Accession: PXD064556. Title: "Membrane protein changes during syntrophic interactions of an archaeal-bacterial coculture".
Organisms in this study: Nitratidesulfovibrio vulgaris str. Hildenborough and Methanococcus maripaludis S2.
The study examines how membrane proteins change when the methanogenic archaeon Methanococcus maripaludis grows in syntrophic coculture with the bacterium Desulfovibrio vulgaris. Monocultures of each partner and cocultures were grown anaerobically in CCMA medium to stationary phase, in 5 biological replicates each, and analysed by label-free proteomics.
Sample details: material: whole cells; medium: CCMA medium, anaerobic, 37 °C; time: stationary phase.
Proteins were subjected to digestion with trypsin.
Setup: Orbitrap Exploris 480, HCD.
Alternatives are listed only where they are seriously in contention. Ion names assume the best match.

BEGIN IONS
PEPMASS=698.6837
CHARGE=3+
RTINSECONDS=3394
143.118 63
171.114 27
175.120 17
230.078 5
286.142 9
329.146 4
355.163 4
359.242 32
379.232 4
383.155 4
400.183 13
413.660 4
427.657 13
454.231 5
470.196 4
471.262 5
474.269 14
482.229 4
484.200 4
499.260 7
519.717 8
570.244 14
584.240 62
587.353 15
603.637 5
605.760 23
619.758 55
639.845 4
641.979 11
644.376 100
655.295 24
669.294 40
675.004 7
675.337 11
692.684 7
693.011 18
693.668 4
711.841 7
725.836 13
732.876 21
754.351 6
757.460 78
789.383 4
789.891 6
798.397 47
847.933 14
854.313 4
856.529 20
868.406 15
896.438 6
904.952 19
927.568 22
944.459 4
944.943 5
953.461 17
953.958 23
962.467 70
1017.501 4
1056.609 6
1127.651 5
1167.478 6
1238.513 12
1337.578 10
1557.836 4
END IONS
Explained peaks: {"143.118": "a2+", "171.114": "b2+", "175.120": "y1+", "230.078": "internal DN", "286.142": "b3+", "329.146": "internal VDN", "359.242": "y3+", "379.232": "y7++", "383.155": "b4-NH3+", "400.183": "b4+", "474.269": "y4+", "482.229": "b5-NH3+", "587.353": "y5+", "603.637": "y17+++", "641.979": "y18+++", "644.376": "y6+", "675.004": "y19+++", "675.337": "y19+++ M+1", "692.684": "parent-H2O+++", "693.011": "parent-NH3+++", "732.876": "y14++", "757.460": "y7+", "798.397": "y15++", "847.933": "y16++", "854.313": "b8+", "856.529": "y8+", "896.438": "y17-NH3++", "904.952": "y17++", "927.568": "y9+", "953.461": "y18-H2O++", "953.958": "y18-NH3++", "962.467": "y18++", "1056.609": "y10+", "1127.651": "y11+", "1167.478": "b11+", "1238.513": "b12+", "1337.578": "b13+"}
Top candidate: AVDNVMGEIAEAVIGLDALR, carrying a calcium ion in place of two protons (+37.947 Da) at an undetermined site, 0.90
Protein: Enolase (eno, Q72F92); Position in protein: 67-86